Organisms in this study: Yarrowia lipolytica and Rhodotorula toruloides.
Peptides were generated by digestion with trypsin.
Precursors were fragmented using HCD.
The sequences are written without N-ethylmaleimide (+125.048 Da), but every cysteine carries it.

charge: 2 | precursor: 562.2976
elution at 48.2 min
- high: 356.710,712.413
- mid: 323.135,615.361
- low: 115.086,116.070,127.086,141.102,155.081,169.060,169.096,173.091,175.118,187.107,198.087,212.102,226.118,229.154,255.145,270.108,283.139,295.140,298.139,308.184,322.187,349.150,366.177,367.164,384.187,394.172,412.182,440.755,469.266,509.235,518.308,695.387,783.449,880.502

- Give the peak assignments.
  [(712.413, "y6"), (356.710, "y6 2+"), (615.361, "y5"), (323.135, "b4-H2O"), (394.172, "b5-H2O"), (783.449, "y7"), (412.182, "b5"), (440.755, "y8 2+"), (518.308, "y4"), (384.187, "a5"), (308.184, "y5 2+"), (880.502, "y8"), (283.139, "internal GGPA"), (226.118, "internal GPA"), (155.081, "internal GP"), (169.096, "internal PA"), (169.060, "b2-H2O"), (141.102, "internal PA-CO"), (212.102, "internal GGP"), (695.387, "y6-NH3"), (469.266, "y9 2+"), (127.086, "internal GP-CO"), (175.118, "y1"), (509.235, "b6"), (322.187, "y2")]

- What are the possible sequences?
  1. EGGPAPPPVFR (almost certain)

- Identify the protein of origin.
  Alpha-aminoadipate reductase (Rt10032_c12g4814, A0A511KK85, Rhodotorula toruloides), residues 193 to 203 (not unique: other genes encoding it, 2).

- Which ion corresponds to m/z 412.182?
  Identity of m/z 412.182: b5 - the first 5 residues (EGGPA), charge 1+.

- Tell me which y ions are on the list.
  y1, y2, y4, y5, y6, y7, y8 and y9.